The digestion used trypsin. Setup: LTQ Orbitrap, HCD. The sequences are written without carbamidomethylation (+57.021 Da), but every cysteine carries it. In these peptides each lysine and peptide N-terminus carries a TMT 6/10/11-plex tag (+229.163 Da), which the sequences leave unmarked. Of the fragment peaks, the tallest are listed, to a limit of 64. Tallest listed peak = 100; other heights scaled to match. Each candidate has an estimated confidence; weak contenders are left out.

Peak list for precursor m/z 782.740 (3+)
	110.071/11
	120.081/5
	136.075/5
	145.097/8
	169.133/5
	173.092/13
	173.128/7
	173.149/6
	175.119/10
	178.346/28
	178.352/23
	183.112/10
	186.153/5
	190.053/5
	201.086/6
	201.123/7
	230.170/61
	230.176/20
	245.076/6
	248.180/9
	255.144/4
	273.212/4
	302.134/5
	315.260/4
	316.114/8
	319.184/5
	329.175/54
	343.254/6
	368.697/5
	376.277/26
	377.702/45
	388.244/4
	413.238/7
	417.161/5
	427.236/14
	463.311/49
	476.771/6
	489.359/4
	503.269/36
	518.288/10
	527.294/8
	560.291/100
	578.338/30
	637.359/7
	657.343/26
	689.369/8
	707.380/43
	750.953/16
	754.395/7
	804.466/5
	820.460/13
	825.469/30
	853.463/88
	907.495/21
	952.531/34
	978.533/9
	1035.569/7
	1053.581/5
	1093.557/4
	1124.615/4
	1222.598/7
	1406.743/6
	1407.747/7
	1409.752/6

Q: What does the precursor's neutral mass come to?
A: Mass (neutral) 2345.198 Da, computed as (m/z − 1.00728) × 3.

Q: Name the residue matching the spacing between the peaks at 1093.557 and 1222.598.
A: The difference is 129.041, which corresponds to glutamate (E), residue mass 129.043.

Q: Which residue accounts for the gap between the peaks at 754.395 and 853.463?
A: The observed gap, 99.068, agrees with the residue mass of valine (V), 99.068.

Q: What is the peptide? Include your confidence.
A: SADGPPVVTAEDASLEDSK (very high)

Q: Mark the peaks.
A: {"145.097": "int(TA-CO)", "173.092": "int(TA)", "173.128": "int(VT-CO)", "183.112": "int(VT-H2O)", "201.086": "int(AE)", "201.123": "int(VT)", "230.170": "whole tag", "245.076": "int(ED)", "302.134": "int(TAE)", "316.114": "int(AED)", "376.277": "y1", "388.244": "b2", "417.161": "int(TAED)", "463.311": "y2", "503.269": "b3", "560.291": "b4", "578.338": "y3", "657.343": "b5", "689.369": "y4-H2O", "707.380": "y4", "754.395": "b6", "820.460": "y5", "825.469": "a7", "853.463": "b7", "907.495": "y6", "952.531": "b8", "978.533": "y7", "1035.569": "b9-H2O", "1053.581": "b9", "1093.557": "y8", "1124.615": "b10", "1222.598": "y9"}

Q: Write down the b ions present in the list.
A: b2, b3, b4, b5, b6, b7, b8, b9 and b10.

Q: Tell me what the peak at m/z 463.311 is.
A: m/z 463.311 is assigned as y2, that is, the last 2 residues (SK), charge 1+.

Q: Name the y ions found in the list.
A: y1, y2, y3, y4, y5, y6, y7, y8 and y9.

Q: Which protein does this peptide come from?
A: Isoform 2 of Ankyrin-3 (ANK3, Q12955-4, Homo sapiens), residues 1645 to 1663 (not unique: other genes encoding it, 2).